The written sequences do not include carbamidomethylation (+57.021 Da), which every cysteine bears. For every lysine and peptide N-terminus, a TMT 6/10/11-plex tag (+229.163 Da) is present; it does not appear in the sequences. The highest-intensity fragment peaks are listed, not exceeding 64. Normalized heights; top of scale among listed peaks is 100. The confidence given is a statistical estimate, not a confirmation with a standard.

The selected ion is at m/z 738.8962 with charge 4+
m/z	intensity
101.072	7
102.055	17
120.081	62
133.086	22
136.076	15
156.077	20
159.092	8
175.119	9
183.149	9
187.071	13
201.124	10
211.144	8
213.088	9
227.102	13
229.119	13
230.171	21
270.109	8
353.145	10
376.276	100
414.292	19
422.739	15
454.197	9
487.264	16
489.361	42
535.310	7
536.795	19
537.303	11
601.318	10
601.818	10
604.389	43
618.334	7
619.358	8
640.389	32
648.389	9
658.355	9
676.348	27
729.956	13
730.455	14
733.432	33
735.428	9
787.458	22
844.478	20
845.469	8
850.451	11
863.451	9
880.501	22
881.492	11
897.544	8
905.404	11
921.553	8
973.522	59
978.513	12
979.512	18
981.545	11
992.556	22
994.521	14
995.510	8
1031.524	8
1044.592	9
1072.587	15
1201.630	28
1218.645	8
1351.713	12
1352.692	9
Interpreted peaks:
376.276  y1 +K
489.361  y2 +I
604.389  y3 +D
733.432  y4 +E
880.501  y5 +F
981.545  y6 +T
676.348  y10^2
414.292  b2 +AL
640.389  b4 +PE
787.458  b5 +F
844.478  b6 +G
973.522  b7 +E
1072.587  b8 +V
1201.630  b9 +E
1044.592  a8
183.149  int LP-CO
187.071  int GE
201.124  int IS
211.144  int LP
213.088  int PD
227.102  int PE
229.119  int EV
270.109  int PDG
102.055  imm E
120.081  imm F
230.171  whole tag
Sequence: ALPEFGEVEISSLPDGTTFEDIK, 0.99
Modified residues: only the fixed ones | Calculated mass: 2951.5421 Da | Share of listed intensity explained: 61% | Bond coverage: 14 of 22 | Protein: Transcription factor RFX3 (Rfx3, A0A8I6AF97) | Position in protein: 370-392 | Organism: Rattus norvegicus | Order not shown by the fragments: A1-L2, P3-E4, I10-L13, P14-T17

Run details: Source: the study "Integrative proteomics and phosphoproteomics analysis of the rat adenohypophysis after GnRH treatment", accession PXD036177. The sample was taken from Rattus norvegicus. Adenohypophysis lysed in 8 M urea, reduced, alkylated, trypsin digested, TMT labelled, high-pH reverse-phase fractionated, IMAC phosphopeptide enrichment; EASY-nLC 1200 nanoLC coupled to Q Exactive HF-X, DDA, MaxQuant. Experimental condition: material: adenohypophysis; multiplexed conditions: negative control and GnRH (gonadorelin) treated. Protease: trypsin. Fragmentation method: HCD.